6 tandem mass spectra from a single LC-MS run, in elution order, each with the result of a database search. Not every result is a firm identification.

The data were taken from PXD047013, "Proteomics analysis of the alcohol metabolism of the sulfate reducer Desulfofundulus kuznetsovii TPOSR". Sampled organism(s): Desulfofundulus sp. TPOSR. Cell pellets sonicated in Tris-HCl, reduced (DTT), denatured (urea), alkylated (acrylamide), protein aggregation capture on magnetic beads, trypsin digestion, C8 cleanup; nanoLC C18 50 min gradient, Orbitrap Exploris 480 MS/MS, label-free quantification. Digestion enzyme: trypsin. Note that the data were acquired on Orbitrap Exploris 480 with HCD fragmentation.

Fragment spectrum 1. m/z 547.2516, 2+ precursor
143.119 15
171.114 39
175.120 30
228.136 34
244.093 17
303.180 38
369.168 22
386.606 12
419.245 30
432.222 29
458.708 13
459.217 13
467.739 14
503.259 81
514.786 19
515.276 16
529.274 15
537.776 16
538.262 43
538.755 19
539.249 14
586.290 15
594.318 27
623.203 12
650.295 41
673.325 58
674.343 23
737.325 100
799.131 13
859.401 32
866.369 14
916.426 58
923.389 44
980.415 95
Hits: {"LGGESM(ox)AEGAR": "very high"}
Modified residues: oxidation on M6 | Mass error: +1.5 ppm | Intensity explained: 62% | Bond coverage: 9 of 10 | Protein match: Acetyltransferase (SAMN02745219_01243, A0A1M6ELP2) | Residues: 384-394 | Measured neutral mass: 1092.489 Da | Peptide ends: one end was not made by the enzyme
Explained peaks:
  143.119 a2+
  171.114 b2+
  175.120 y1+
  228.136 b3+
  244.093 GGE internal
  303.180 y3+
  369.168 y7++
  432.222 y4+
  503.259 y5+
  650.295 y6+
  673.325 y7-CH4SO+
  737.325 y7+
  866.369 y8+
  923.389 y9+
  980.415 y10+

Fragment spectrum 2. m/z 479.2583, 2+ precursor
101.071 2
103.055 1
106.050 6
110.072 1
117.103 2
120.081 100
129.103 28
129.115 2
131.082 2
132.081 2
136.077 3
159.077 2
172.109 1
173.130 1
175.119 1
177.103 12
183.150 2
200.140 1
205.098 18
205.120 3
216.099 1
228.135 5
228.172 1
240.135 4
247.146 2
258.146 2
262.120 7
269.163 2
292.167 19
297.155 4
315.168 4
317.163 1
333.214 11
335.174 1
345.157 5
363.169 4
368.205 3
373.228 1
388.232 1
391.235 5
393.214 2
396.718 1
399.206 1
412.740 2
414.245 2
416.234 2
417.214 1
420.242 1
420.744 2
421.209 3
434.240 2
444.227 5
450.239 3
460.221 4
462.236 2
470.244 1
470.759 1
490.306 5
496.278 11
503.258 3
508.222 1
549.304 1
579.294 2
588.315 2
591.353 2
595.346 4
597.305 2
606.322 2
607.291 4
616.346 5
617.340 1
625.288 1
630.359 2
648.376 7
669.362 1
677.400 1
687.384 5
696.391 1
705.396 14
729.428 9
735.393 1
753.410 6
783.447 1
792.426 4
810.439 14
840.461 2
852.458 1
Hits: {"FGGTVYKVS": "very high"}
Modified residues: none | Mass error: +5.5 ppm | Intensity explained: 66% | Bond coverage: 8 of 8 | Measured neutral mass: 956.502 Da | Peptide ends: one end was not made by the enzyme
Explained peaks:
  106.050 y1+
  120.081 immonium F
  131.082 GT-CO internal
  136.077 immonium Y
  159.077 GT internal
  177.103 a2+
  205.098 b2+
  205.120 y2+
  216.099 GGT internal
  228.172 KV internal
  240.135 GTV-H2O internal
  258.146 GTV internal
  262.120 b3+
  292.167 YK internal
  315.168 GGTV internal
  333.214 y3+
  335.174 a4+
  345.157 b4-H2O+
  363.169 b4+
  368.205 y7-H2O++
  391.235 VYK internal
  396.718 y8-H2O++
  421.209 GTVY internal
  434.240 a5+
  444.227 b5-H2O+
  462.236 b5+
  490.306 VYKV internal
  496.278 y4+
  595.346 y5+
  607.291 b6-H2O+
  696.391 y6+
  735.393 b7-H2O+
  753.410 y7+
  792.426 y8-H2O+
  810.439 y8+
  852.458 b8+

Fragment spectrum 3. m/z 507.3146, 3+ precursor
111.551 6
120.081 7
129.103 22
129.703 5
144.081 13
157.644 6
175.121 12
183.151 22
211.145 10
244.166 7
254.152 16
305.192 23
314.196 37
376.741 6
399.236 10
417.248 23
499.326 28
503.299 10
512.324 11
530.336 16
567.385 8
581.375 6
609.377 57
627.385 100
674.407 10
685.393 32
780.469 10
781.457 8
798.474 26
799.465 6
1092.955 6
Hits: no peptide assigned
Measured neutral mass: 1518.922 Da

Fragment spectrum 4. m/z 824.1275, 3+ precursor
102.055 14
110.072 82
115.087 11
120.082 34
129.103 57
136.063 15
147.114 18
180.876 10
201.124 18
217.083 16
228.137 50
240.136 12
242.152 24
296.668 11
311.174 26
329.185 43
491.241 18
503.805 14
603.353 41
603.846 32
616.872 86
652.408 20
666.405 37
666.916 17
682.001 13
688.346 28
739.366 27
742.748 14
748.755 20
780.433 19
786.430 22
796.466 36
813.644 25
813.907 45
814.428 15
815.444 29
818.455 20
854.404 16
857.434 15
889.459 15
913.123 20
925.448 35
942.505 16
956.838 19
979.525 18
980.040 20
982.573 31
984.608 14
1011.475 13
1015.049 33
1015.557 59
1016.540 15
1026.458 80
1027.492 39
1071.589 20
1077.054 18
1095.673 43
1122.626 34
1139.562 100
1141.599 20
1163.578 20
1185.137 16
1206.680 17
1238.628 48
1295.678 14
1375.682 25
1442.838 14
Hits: {"LNTLAE(me)K(me)LAIHVLTADTFGTGEK": "high"}
Modified residues: methylation on E6 and methylation on K7 | Mass error: +5.2 ppm | Intensity explained: 55% | Bond coverage: 13 of 22 | Protein match: ATPase, P-type (Transporting), HAD superfamily, subfamily IC (SAMN02745219_00893, A0A1M6DFN2) | Residues: 39-61 | Measured neutral mass: 2469.361 Da
Explained peaks:
  102.055 immonium E
  110.072 immonium H
  120.082 immonium F
  129.103 y1-H2O+
  147.114 y1+
  217.083 DT internal
  228.137 b2+
  311.174 b3-H2O+
  329.185 b3+
  491.241 y5+
  616.872 b11++
  666.405 b12++
  688.346 y13++
  739.366 y7+
  786.430 y22+++
  818.455 p-NH3+++
  854.404 y8+
  979.525 y18++
  1015.049 y19++
  1015.557 y19++ iso1
  1026.458 y10+
  1071.589 y20++
  1095.673 b10+
  1139.562 y11+
  1238.628 y12+
  1375.682 y13+

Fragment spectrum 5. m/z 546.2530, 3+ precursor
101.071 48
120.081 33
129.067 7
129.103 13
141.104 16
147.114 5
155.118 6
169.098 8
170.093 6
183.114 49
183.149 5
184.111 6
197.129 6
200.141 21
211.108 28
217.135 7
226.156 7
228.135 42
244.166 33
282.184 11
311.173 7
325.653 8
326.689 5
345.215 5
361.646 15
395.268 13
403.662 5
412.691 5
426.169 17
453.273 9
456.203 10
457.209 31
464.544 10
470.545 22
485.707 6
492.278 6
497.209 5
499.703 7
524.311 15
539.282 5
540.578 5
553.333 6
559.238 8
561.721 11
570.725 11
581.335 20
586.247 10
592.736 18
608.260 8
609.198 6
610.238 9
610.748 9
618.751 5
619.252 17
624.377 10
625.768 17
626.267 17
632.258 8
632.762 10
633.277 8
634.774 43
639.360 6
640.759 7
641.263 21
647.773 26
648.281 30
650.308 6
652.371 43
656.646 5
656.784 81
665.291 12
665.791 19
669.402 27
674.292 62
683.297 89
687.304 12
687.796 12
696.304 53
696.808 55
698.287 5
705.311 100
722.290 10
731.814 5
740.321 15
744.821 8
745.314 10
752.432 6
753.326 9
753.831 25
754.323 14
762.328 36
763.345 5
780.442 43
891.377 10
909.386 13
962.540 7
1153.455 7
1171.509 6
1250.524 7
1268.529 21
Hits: {"INPPFDEFFFTPK, carrying a calcium ion in place of two protons (+37.947 Da) at an undetermined site": "high"}
Protein match: sulfate adenylyltransferase (SAMN02745219_03055, A0A1M6L4S9) | Residues: 163-175 | Measured neutral mass: 1635.737 Da
Explained peaks:
  120.081 immonium F
  129.103 y1-H2O+
  147.114 y1+
  200.141 a2+
  211.108 b2-NH3+
  226.156 y2-H2O+
  228.135 b2+
  244.166 y2+
  311.173 y5-H2O++
  345.215 y3+
  470.545 y11+++
  492.278 y4+
  540.578 p-NH3+++
  608.260 y9++
  639.360 y5+
  647.773 y10-H2O++
  648.281 y10-NH3++
  656.784 y10++
  696.304 y11-H2O++
  696.808 y11-NH3++
  705.311 y11++
  722.290 b6+
  753.326 y12-H2O++
  762.328 y12++

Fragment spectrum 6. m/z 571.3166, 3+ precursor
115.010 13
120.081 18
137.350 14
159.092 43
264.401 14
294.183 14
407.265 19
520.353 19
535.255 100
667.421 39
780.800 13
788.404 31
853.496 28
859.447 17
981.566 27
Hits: {"KDAYGPVGAWFLLFK": "very high"}
Modified residues: none | Mass error: +8.5 ppm | Intensity explained: 87% | Bond coverage: 8 of 14 | Measured neutral mass: 1710.928 Da | Peptide ends: one end was not made by the enzyme
Explained peaks:
  120.081 immonium F
  159.092 immonium W
  294.183 y2+
  407.265 y3+
  520.353 y4+
  535.255 b5+
  667.421 y5+
  788.404 b8+
  853.496 y6+
  859.447 b9+
  981.566 y8+